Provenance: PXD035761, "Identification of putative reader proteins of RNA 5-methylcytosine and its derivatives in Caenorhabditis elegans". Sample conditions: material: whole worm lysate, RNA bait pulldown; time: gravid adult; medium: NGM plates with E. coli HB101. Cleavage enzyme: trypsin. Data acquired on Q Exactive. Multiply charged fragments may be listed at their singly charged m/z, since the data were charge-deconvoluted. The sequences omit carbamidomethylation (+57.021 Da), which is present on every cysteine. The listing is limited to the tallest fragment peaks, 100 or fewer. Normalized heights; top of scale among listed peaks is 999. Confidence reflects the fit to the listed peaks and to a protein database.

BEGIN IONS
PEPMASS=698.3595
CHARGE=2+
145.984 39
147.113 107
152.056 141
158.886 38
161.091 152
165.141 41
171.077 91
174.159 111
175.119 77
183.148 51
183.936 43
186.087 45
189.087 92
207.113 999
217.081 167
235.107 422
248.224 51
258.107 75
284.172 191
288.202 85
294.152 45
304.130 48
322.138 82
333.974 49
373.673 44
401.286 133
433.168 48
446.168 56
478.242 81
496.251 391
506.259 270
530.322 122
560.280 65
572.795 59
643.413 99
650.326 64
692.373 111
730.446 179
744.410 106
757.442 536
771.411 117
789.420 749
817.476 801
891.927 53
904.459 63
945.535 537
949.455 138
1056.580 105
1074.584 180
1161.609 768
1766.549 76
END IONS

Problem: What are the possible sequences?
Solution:
1) SFSEQSSIELLR - confident, 99%

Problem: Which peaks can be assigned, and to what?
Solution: 175.119: y1; 189.087: int SE-CO; 207.113: a2; 217.081: int SE; 235.107: b2; 258.107: int EQ; 288.202: y2; 304.130: b3-H2O; 322.138: b3; 401.286: y3; 433.168: b4-H2O; 530.322: y4; 572.795: y10-NH3++; 643.413: y5; 730.446: y6; 817.476: y7; 945.535: y8; 1056.580: y9-H2O; 1074.584: y9; 1161.609: y10

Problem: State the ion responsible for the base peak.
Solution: m/z 207.113 is labelled a2, which refers to the first 2 residues (SF), charge 1+, minus CO.

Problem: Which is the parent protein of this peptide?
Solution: Structural maintenance of chromosomes protein 5 (smc-5, Q18237), residues 155 to 166.

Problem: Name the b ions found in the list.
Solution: b2 and b3.

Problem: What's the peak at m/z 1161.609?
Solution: The ion observed at m/z 1161.609 is y10. It represents the last 10 residues (SEQSSIELLR), charge 1+.